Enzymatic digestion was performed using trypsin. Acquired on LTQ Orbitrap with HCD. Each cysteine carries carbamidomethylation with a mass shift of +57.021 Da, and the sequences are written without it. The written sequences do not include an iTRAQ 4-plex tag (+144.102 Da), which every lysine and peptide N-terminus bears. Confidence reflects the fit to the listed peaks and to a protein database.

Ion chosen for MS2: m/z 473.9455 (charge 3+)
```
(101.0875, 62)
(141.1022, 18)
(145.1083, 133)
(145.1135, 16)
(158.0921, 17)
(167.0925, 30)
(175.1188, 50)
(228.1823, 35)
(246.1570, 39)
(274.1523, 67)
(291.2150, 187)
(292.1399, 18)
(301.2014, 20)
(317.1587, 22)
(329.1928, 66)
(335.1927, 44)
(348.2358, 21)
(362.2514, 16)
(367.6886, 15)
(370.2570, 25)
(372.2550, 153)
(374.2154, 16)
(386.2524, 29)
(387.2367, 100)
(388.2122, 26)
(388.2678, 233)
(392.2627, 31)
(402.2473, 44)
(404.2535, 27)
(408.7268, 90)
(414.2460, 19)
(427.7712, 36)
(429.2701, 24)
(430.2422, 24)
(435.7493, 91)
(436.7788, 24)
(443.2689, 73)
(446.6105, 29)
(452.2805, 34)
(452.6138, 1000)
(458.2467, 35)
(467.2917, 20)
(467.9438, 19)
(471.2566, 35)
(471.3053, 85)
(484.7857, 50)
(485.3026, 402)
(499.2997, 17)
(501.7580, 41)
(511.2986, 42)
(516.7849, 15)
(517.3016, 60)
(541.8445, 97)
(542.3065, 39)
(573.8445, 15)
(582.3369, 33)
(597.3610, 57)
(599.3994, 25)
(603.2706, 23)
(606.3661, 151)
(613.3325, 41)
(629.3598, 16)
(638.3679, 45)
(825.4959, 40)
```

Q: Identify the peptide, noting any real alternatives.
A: ELPEKM(+15.99)PK (prob. 0.99)

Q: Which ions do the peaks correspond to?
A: intact tag at 145.11 | a1 at 246.16 | b1 at 274.15 | y1 at 291.22 | y2-H2O at 370.26 | y4-CH4SO++ at 372.26 | b2 at 387.24 | y2 at 388.27 | y4++ at 404.25 | b5++ at 443.27 | prec-CH4SO+++ at 452.61 | prec-H2O+++ at 467.94 | y3-CH4SO at 471.31 | y6-CH4SO++ at 485.30 | b6++ at 516.78 | y6++ at 517.30 | y7-CH4SO++ at 541.84 | y7++ at 573.84 | b4 at 613.33

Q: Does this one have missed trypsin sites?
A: 1 missed, following K5.